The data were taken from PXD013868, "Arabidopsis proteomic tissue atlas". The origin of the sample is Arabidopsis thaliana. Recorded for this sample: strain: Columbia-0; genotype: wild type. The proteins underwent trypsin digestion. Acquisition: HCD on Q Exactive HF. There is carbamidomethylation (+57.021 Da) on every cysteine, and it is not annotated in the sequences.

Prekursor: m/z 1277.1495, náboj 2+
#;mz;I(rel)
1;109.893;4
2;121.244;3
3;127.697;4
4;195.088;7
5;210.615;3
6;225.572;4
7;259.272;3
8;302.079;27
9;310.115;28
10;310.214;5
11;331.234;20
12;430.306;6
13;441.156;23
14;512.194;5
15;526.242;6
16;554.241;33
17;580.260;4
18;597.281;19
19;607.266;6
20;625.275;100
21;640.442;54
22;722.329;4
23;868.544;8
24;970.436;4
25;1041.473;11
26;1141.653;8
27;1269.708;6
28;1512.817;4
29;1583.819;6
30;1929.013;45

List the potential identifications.
GHDMLAPFTAGWQSADLDPLVIAK
Estimated confidence: 99%

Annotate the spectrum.
195.088 = b2; 310.115 = b3; 310.214 = int PLV; 331.234 = y3; 430.306 = y4; 441.156 = b4; 526.242 = a5; 554.241 = b5; 597.281 = a6; 607.266 = b6-18; 625.275 = b6; 640.442 = y6; 722.329 = b7; 868.544 = y8; 970.436 = b9; 1041.473 = b10; 1141.653 = y11; 1269.708 = y12; 1512.817 = y14; 1583.819 = y15; 1929.013 = y18

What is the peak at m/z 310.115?
You are looking at b3 at m/z 310.115, which corresponds to the first 3 residues (GHD), charge 1+.

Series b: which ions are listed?
b2, b3, b4, b5, b6, b7, b9 and b10.